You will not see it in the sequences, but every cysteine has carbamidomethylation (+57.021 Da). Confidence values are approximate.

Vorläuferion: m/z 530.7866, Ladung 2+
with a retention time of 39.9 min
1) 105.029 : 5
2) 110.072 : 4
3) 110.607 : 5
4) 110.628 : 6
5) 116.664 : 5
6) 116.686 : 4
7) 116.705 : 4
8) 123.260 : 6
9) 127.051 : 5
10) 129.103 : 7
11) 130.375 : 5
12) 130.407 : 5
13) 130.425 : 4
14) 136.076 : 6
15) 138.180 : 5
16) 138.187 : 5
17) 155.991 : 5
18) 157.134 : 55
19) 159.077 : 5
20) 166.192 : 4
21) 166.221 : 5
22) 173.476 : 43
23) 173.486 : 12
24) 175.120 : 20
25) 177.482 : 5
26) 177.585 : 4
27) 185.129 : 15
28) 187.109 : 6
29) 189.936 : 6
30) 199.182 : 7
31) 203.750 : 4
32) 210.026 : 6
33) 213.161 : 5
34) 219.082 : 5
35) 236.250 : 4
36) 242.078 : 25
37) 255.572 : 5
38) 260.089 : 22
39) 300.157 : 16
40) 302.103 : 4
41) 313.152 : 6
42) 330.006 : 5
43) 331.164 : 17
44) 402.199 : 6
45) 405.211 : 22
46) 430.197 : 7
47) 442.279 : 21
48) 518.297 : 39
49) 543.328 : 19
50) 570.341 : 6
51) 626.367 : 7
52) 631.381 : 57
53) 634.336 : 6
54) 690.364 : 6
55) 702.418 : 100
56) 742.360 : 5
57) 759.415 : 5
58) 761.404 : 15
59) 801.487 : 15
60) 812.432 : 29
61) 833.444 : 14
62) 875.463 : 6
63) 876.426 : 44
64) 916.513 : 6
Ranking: {"GSDVALLTER": "99%"}
Modifications: none | Mass error: +2.5 ppm | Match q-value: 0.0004 | Source protein: Sigma-54 dependent transcriptional regulator/response regulator (DVU_0118, Q72FU5) | Residues: 315-324 | Stretches of unproven order: G1-S2, T8-E9
Fragment assignments:
1) 105.029 : 5 ?
2) 110.072 : 4 ?
3) 110.607 : 5 ?
4) 110.628 : 6 ?
5) 116.664 : 5 ?
6) 116.686 : 4 ?
7) 116.705 : 4 ?
8) 123.260 : 6 ?
9) 127.051 : 5 b2-H2O
10) 129.103 : 7 ?
11) 130.375 : 5 ?
12) 130.407 : 5 ?
13) 130.425 : 4 ?
14) 136.076 : 6 ?
15) 138.180 : 5 ?
16) 138.187 : 5 ?
17) 155.991 : 5 ?
18) 157.134 : 55 ?
19) 159.077 : 5 ?
20) 166.192 : 4 ?
21) 166.221 : 5 ?
22) 173.476 : 43 ?
23) 173.486 : 12 ?
24) 175.120 : 20 y1
25) 177.482 : 5 ?
26) 177.585 : 4 ?
27) 185.129 : 15 ?
28) 187.109 : 6 ?
29) 189.936 : 6 ?
30) 199.182 : 7 ?
31) 203.750 : 4 ?
32) 210.026 : 6 ?
33) 213.161 : 5 ?
34) 219.082 : 5 ?
35) 236.250 : 4 ?
36) 242.078 : 25 b3-H2O
37) 255.572 : 5 ?
38) 260.089 : 22 b3
39) 300.157 : 16 ?
40) 302.103 : 4 ?
41) 313.152 : 6 ?
42) 330.006 : 5 ?
43) 331.164 : 17 ?
44) 402.199 : 6 a5
45) 405.211 : 22 y3
46) 430.197 : 7 b5
47) 442.279 : 21 ?
48) 518.297 : 39 y4
49) 543.328 : 19 ?
50) 570.341 : 6 ?
51) 626.367 : 7 ?
52) 631.381 : 57 y5
53) 634.336 : 6 ?
54) 690.364 : 6 ?
55) 702.418 : 100 y6
56) 742.360 : 5 ?
57) 759.415 : 5 ?
58) 761.404 : 15 ?
59) 801.487 : 15 y7
60) 812.432 : 29 ?
61) 833.444 : 14 ?
62) 875.463 : 6 ?
63) 876.426 : 44 ?
64) 916.513 : 6 y8
Probably mixed in: AIDAM[+15.9949]TPIGR, charge 2, m/z 530.78; its peaks: b2 185.129, b3 300.157, y4 442.279, y5 543.328, y6 690.364, y7 761.404, y8 876.426

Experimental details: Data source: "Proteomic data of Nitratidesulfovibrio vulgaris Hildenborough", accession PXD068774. The sample comes from Nitratidesulfovibrio vulgaris str. Hildenborough. Sample conditions: strain: Hildenborough DSM 644; material: whole cell pellet; treatment: no sulfamethoxazole; dose: 0 µM; medium: hydrogen, acetate, sulfate; time: day 31, late stationary phase; extract: tryptic digest of crude extract. The proteins underwent trypsin digestion. The measurements used Orbitrap Fusion as the mass spectrometer and HCD for fragmentation.